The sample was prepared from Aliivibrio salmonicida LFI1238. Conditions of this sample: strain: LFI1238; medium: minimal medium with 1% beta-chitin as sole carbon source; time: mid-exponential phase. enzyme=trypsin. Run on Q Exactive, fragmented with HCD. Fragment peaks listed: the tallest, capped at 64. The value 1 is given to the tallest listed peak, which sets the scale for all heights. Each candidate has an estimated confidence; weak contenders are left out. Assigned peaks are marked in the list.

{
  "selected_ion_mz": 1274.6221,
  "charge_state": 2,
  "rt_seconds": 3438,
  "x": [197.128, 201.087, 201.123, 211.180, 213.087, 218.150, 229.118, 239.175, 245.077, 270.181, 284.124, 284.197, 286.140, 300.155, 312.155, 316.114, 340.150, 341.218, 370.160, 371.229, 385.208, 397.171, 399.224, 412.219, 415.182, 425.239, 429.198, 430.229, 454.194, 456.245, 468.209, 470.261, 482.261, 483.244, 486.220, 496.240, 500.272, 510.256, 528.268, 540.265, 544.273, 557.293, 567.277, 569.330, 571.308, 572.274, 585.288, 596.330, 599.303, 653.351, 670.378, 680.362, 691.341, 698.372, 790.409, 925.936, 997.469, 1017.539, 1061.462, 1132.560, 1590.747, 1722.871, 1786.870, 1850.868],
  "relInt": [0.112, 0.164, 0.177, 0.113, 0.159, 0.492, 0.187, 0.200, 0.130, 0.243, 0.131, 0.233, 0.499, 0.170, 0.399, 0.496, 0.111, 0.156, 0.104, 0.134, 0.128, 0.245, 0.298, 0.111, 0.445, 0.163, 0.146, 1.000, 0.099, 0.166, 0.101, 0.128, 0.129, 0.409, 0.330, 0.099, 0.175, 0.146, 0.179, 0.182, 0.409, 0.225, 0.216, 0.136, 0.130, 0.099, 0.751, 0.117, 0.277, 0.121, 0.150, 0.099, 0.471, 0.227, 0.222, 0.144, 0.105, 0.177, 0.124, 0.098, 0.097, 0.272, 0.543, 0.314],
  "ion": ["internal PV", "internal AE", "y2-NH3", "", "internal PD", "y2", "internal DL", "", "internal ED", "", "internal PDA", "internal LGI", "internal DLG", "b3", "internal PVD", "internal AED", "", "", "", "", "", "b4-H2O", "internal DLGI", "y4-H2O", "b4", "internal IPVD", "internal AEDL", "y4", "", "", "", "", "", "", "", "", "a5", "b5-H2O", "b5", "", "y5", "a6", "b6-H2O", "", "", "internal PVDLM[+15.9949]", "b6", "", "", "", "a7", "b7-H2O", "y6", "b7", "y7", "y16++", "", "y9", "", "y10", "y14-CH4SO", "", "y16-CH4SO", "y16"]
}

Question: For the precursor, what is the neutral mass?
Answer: Neutral mass = 2 × (m/z − 1.00728) = 2547.230 Da.

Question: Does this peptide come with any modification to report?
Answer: Yes, it has oxidation on M12 and oxidation on M13.

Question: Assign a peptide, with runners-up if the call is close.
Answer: VAEDLGIPVDLM[+15.9949]M[+15.9949]DNLVFNPDAK (99%)

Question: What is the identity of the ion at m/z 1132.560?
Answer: Peak at m/z 1132.560, assigned y10: the last 10 residues (DNLVFNPDAK), charge 1+.